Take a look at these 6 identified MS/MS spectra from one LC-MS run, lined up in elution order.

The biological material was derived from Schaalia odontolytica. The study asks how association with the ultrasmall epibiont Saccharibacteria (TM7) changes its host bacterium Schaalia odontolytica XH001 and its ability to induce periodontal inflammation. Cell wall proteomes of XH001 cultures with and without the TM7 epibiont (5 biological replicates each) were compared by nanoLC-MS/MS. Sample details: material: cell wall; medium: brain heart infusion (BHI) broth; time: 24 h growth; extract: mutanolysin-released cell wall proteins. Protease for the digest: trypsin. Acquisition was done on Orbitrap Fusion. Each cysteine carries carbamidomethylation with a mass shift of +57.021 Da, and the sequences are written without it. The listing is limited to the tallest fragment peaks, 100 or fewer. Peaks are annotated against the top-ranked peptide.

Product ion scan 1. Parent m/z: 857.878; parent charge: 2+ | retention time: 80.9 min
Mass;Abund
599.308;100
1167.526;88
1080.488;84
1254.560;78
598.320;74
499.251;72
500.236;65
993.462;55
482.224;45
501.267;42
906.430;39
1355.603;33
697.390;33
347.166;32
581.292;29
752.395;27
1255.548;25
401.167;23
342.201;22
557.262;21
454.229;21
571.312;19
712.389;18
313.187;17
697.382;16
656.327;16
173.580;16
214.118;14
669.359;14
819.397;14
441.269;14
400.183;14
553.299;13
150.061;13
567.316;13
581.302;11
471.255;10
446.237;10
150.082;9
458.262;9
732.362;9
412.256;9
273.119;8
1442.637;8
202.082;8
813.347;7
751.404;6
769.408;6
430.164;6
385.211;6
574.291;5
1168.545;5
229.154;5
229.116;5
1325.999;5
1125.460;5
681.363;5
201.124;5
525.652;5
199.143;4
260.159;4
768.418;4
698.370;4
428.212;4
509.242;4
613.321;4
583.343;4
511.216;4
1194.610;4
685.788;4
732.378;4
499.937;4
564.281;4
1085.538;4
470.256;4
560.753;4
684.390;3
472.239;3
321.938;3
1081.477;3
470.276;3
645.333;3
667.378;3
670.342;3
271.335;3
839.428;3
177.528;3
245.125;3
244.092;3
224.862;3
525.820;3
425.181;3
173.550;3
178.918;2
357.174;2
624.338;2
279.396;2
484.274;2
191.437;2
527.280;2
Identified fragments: 347.166 (y3); 446.237 (y4); 574.291 (y5); 645.333 (y6); 732.362 (y7); 819.397 (y8); 906.430 (y9); 993.462 (y10); 1080.488 (y11); 1167.526 (y12); 1254.560 (y13); 1355.603 (y14); 1442.637 (y15); 202.082 (b3); 273.119 (b4); 557.262 (y5-NH3); 245.125 (a4); 400.183 (int. QVGD)
Suggested sequence: SGGASTSSSSSSSAQVGDR
How sure: 99%
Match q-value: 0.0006

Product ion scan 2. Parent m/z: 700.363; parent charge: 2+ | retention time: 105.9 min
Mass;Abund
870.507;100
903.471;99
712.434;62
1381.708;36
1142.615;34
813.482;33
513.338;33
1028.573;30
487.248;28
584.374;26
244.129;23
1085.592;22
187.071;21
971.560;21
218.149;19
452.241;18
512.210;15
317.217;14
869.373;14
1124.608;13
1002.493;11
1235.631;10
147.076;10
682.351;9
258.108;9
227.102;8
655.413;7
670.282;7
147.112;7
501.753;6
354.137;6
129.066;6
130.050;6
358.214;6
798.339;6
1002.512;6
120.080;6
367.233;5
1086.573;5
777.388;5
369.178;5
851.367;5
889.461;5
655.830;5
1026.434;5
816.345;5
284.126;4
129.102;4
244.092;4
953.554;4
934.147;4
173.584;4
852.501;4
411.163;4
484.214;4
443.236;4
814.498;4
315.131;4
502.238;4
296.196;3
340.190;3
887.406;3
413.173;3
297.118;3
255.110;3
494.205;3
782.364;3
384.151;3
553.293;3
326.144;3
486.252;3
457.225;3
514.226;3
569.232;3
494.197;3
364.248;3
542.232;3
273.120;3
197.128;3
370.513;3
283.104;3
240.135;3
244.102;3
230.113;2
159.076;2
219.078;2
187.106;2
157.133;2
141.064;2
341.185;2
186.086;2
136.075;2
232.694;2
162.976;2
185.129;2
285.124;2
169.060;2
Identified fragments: 147.112 (y1); 218.149 (y2); 317.217 (y3); 513.338 (y5); 584.374 (y6); 655.413 (y7); 712.434 (y8); 813.482 (y9); 870.507 (y10); 1028.573 (y12); 1085.592 (y13); 1142.615 (y14); 129.066 (b2); 258.108 (b3); 315.131 (b4); 816.345 (b11); 129.102 (y1-H2O); 1124.608 (y14-H2O); 297.118 (b4-H2O); 354.137 (b5-H2O); 411.163 (b6-H2O); 512.210 (b7-H2O); 569.232 (b8-H2O); 670.282 (b9-H2O); 798.339 (b11-H2O); 869.373 (b12-H2O); 230.113 (a3); 159.076 (int. GT); 169.060 (int. GE-H2O); 187.071 (int. GE); 197.128 (int. PV); 240.135 (int. AAP); 244.092 (int. GEG); 273.120 (int. GGGT); 296.196 (int. PVV); 367.233 (int. APVV)
Suggested sequence: AGEGGGTGTGAAPVVAK
How sure: 99%
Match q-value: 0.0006

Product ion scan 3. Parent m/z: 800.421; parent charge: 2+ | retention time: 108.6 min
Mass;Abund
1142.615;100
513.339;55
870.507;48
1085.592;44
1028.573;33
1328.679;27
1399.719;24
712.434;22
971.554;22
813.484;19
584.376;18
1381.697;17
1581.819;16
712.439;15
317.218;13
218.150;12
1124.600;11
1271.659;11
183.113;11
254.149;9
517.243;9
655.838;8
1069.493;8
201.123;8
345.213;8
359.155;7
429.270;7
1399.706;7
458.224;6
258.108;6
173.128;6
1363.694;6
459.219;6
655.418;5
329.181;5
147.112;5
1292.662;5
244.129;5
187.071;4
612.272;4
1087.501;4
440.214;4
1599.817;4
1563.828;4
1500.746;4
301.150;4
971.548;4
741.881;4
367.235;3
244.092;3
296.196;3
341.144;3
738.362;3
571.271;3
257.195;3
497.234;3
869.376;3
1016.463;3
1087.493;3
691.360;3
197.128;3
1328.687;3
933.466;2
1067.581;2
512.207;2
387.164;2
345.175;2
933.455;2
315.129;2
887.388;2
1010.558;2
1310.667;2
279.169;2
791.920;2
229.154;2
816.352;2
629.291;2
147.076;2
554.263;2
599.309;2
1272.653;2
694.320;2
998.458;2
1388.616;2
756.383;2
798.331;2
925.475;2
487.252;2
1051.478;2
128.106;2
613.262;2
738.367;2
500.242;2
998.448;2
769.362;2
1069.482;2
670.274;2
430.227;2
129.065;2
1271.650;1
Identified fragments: 147.112 (y1); 218.150 (y2); 317.218 (y3); 513.339 (y5); 584.376 (y6); 655.418 (y7); 712.434 (y8); 813.484 (y9); 870.507 (y10); 971.554 (y11); 1028.573 (y12); 1085.592 (y13); 1142.615 (y14); 1271.659 (y15); 1328.679 (y16); 1399.719 (y17); 201.123 (b2); 329.181 (b4); 458.224 (b5); 629.291 (b8); 1016.463 (b13); 1087.501 (b14); 1010.558 (y12-H2O); 1067.581 (y13-H2O); 1124.600 (y14-H2O); 1310.667 (y16-H2O); 655.838 (y16-H2O^2); 1381.697 (y17-H2O); 691.360 (y17-H2O^2); 741.881 (y18-H2O^2); 183.113 (b2-H2O); 254.149 (b3-H2O); 440.214 (b5-H2O); 497.234 (b6-H2O); 998.458 (b13-H2O); 1069.493 (b14-H2O); 173.128 (a2); 430.227 (a5); 129.065 (int. AG); 187.071 (int. GE); 197.128 (int. PV); 244.092 (int. GEG); 258.108 (int. AGE); 296.196 (int. PVV); 301.150 (int. TGAA); 315.129 (int. AGEG); 359.155 (int. TAGE); 367.235 (int. APVV); 1272.653 (y15 isotope)
Suggested sequence: VTAGEGGGTGTGAAPVVAK
How sure: 99%
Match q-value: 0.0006

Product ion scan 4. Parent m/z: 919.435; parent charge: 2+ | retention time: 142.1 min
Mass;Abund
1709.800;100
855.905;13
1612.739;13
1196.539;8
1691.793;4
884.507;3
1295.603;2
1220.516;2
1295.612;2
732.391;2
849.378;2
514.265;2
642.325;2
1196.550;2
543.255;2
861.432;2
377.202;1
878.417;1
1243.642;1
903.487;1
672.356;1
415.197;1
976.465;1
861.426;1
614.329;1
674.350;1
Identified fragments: 377.202 (y3); 732.391 (y7); 861.432 (y8); 976.465 (y9); 1196.539 (y11); 1295.612 (y12); 1612.739 (y15); 1709.800 (y16); 543.255 (b6); 642.325 (b7); 1220.516 (b13); 1691.793 (y16-H2O); 614.329 (a7); 415.197 (int. PPGY); 514.265 (int. PPGYV)
Suggested sequence: GAPPGYVGYDEGGQLTEK
How sure: 99%
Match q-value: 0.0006

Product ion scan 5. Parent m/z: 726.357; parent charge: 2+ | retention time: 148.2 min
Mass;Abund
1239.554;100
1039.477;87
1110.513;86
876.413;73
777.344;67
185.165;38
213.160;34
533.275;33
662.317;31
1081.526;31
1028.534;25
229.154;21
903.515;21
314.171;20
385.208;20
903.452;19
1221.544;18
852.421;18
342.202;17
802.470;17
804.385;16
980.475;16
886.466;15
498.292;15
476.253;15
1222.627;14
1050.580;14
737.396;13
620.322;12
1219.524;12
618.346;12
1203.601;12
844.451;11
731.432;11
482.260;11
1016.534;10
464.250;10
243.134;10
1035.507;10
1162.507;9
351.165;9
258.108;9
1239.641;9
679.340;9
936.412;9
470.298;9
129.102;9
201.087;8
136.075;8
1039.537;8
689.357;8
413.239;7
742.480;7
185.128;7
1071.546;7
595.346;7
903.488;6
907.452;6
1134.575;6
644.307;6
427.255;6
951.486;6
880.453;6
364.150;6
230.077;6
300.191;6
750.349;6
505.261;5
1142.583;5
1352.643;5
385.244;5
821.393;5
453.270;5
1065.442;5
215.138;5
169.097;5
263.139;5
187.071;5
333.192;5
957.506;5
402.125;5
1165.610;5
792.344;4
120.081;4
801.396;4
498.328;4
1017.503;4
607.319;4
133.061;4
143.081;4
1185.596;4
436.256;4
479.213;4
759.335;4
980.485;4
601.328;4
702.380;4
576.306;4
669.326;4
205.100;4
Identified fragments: 476.253 (y4); 533.275 (y5); 662.317 (y6); 777.344 (y7); 876.413 (y8); 1039.477 (y9); 1110.513 (y10); 1239.554 (y11); 1352.643 (y12); 213.160 (b2); 342.202 (b3); 413.239 (b4); 576.306 (b5); 129.102 (y1-H2O); 644.307 (y6-H2O); 759.335 (y7-H2O); 1221.544 (y11-H2O); 185.165 (a2); 385.244 (a4); 187.071 (int. EG); 201.087 (int. EA); 215.138 (int. LE-CO); 243.134 (int. LE); 263.139 (int. YV); 314.171 (int. LEA); 364.150 (int. EAY); 136.075 (immonium Y)
Suggested sequence: VLEAYVDEGPTMK
How sure: 99%
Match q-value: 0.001

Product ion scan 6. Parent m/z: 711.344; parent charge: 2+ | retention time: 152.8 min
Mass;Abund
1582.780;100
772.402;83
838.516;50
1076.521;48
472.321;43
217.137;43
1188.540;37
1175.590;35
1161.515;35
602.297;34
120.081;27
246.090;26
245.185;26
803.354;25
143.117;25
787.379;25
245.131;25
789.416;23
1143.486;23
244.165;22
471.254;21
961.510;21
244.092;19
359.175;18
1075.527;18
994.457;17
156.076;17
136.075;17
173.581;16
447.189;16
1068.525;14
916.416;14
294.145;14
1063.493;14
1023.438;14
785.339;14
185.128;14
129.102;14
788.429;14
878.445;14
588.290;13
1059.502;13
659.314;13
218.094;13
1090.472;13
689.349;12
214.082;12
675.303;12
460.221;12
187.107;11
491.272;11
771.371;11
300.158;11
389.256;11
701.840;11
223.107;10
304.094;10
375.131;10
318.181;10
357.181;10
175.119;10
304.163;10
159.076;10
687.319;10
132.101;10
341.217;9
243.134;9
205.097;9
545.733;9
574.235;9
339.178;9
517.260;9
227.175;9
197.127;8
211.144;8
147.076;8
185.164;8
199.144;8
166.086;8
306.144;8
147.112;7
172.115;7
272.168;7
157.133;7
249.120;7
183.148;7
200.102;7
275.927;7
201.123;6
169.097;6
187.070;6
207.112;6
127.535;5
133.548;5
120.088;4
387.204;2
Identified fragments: 132.101 (y1); 245.185 (y2); 1063.493 (y11); 246.090 (b2); 359.175 (b3); 460.221 (b4); 588.290 (b6); 659.314 (b7); 787.379 (b8); 227.175 (y2-H2O); 916.416 (b9-H2O); 218.094 (a2)
Suggested sequence: NMITGAAQM[Oxidation]DGAIL
How sure: 90%
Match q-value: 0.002